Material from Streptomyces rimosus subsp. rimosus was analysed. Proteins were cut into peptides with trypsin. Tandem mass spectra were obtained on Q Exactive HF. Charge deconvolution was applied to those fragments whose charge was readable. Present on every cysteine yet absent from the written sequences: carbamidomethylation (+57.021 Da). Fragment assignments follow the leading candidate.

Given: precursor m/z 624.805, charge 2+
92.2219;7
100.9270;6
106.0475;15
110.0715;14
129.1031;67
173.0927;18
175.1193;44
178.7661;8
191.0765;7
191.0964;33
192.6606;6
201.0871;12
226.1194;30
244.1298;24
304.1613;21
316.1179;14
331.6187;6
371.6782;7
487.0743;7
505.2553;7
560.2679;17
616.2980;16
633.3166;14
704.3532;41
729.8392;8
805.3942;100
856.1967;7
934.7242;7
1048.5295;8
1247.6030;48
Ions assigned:
mz,ion
175.12,y1
505.26,y4
633.32,y5
704.35,y6
805.39,y7
1048.53,y9
201.09,b2
316.12,b3
616.30,b6
173.09,a2
244.13,internal DK
Likeliest peptide: AEDKTAQMQAR
Chance of being right: 0.99
Could also be: none found
Modified residues: none
Formula: C49H85N17O19S
Theoretical neutral mass: 1247.5928 Da
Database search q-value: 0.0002
Protein: PspA/IM30 family protein (SRIMR7_30185, A0ABY3ZD84)
Residues: 170-180
Observed mass: 1247.595 Da
Residues whose order the peaks leave open: A1-E2, M8-A10